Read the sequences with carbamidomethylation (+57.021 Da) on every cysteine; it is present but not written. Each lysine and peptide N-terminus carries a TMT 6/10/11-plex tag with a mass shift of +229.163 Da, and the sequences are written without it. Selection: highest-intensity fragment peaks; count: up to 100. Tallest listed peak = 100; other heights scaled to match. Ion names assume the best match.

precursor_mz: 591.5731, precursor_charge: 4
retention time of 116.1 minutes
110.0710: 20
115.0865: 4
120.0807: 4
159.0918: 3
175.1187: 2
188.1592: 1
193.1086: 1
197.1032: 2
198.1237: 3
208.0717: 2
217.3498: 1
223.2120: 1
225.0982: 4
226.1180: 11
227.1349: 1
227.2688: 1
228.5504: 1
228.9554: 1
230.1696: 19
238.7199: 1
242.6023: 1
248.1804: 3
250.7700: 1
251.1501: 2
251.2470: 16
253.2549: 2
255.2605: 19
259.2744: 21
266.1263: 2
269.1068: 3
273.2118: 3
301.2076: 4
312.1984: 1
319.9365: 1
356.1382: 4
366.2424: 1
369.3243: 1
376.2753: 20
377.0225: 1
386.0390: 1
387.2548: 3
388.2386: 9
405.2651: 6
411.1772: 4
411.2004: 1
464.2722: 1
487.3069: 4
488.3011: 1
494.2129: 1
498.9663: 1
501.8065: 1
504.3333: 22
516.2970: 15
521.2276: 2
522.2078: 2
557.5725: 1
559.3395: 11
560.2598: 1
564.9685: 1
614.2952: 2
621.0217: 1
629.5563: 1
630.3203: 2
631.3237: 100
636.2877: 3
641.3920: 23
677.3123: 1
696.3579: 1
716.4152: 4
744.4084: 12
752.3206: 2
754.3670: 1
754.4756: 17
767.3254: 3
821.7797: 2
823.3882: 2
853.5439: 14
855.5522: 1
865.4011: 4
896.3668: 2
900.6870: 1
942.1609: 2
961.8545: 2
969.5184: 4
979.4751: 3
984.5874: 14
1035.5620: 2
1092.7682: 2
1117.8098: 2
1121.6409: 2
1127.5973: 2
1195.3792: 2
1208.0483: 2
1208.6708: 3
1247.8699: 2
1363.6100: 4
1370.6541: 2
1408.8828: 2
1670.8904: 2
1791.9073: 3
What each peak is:
ion	m/z
y1 +K	376.2753
y2 +Q	504.3333
y3 +H	641.3920
y4 +L	754.4756
y5 +V	853.5439
y6 +M	984.5874
y7 +H	1121.6409
y8 +S	1208.6708
b1 +A	301.2076
b2 +S	388.2386
b3 +Q	516.2970
b4 +D	631.3237
b5 +I	744.4084
b7 +PQ	969.5184
y2-NH3	487.3069
b4-NH3	614.2952
a1	273.2118
a3	488.3011
a5	716.4152
internal-SH-CO	197.1032
internal-PQ-CO	198.1237
internal-SH	225.0982
internal-PQ	226.1180
internal-LH	251.1501
internal-HQ	266.1263
internal-HM	269.1068
internal-SHM	356.1382
internal-WSH	411.1772
internal-PQWSH	636.2877
internal-PQWSHM	767.3254
imm(H)	110.0710
imm(W)	159.0918
whole tag	230.1696
Possible sequences:
1) ASQDIPQWSHMVLHQK [near certain]
Mods: only the fixed ones | Elemental formula: C100[13C]8H169N27[15N]2O28S | Monoisotopic mass: 2362.2622 Da | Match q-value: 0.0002 | Species: Mytilus galloprovincialis | Measured neutral mass: 2362.263 Da

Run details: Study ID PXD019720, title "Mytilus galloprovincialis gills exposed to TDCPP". Taxonomy: Mytilus galloprovincialis. Sample details: run type: fraction series; material: gills; mixed conditions: control, solvent control (acetone) and TDCPP 10 µg/L at 7 and 28 days; extract: high pH reversed-phase peptide fraction; fraction: fraction 7. Proteolytic enzyme: trypsin. Measured on LTQ Orbitrap Elite.